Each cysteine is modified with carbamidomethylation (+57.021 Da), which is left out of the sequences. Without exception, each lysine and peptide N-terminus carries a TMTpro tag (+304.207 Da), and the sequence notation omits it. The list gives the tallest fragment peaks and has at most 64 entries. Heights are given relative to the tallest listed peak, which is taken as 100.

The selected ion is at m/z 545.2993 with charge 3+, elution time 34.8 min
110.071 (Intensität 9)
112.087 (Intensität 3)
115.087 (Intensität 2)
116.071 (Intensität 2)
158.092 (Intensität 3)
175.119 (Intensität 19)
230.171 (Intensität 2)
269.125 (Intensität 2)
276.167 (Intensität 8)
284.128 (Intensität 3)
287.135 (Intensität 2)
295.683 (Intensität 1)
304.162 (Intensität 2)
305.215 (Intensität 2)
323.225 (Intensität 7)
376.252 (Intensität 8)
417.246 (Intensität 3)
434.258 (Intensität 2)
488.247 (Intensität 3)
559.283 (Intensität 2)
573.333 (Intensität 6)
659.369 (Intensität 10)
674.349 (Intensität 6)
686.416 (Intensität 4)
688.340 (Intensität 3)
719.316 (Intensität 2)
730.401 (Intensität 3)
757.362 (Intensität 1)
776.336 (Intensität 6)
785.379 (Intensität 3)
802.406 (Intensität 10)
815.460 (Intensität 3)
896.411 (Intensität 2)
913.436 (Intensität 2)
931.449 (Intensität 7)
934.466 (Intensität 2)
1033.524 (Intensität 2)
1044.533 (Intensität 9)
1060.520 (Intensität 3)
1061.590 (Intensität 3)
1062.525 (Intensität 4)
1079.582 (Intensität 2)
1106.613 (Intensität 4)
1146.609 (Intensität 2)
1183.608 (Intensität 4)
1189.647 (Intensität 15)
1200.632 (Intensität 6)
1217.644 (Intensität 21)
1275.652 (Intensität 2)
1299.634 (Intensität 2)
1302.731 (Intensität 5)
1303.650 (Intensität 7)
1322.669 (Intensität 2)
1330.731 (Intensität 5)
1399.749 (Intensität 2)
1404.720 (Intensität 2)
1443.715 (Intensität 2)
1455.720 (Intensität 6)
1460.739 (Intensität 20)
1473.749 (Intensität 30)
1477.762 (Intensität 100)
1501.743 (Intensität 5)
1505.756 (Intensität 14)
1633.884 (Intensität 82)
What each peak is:
175.119 y1 +R
304.162 y2 +E
417.246 y3 +L
674.349 y5 +EQ
802.406 y6 +Q
931.449 y7 +E
1044.533 y8 +L
1200.632 y9 +R
434.258 b1 +E
295.683 b2^2+ +R
1217.644 b7
1330.731 b8 +L
158.092 y1-NH3
287.135 y2-NH3
785.379 y6-NH3
913.436 y7-H2O
1183.608 y9-NH3
573.333 b2-NH3
686.416 b3-NH3
815.460 b4-NH3
1189.647 a7
1302.731 a8
1633.884 p
112.087 Imm-R-NH3
305.215 intact tag
Proposed sequence: ERLEQEQLER
How sure: confident
Elemental formula: C62[13C]7H117N19[15N]2O24
Precursor error: +0.3 ppm
Explained intensity: 44%
Backbone bonds with an ion: 8 of 9
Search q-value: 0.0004
Source protein: ENAH, actin regulator (Enah, A0A8I6GMP8)
Residues: 202-211
Taxon: Rattus norvegicus
Observed mass: 1632.876 Da
Order taken from the database: E6-Q7

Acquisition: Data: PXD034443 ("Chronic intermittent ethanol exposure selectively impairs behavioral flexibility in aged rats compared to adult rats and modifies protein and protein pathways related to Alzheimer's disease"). The sample material stems from Rattus norvegicus. Conditions of this sample: material: hippocampus; time: young adult (8 weeks old at start); tmt mix: ethanol gavage and water gavage rats; fraction: 4. Proteolytic enzyme: trypsin. The peptides were measured on Q Exactive HF.